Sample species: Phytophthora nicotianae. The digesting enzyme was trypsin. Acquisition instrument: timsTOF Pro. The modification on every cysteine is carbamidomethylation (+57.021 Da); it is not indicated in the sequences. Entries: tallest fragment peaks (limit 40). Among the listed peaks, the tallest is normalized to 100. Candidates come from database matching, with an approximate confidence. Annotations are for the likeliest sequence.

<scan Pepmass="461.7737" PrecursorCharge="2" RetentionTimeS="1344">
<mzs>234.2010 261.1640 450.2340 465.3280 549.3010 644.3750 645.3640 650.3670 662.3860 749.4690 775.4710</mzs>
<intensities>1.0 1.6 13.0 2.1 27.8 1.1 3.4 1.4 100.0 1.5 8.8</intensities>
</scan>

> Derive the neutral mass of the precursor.
921.533 Da [(m/z − 1.00728) × 2].

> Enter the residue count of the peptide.
8 residues in total.

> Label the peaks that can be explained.
b2 = 261.1640, y4 = 450.2340, y5 = 549.3010, y6-H2O = 644.3750, y6-NH3 = 645.3640, y6 = 662.3860, y7 = 775.4710

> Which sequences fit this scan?
* FILVSTSR (prob. 0.99)

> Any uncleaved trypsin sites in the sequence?
It has none.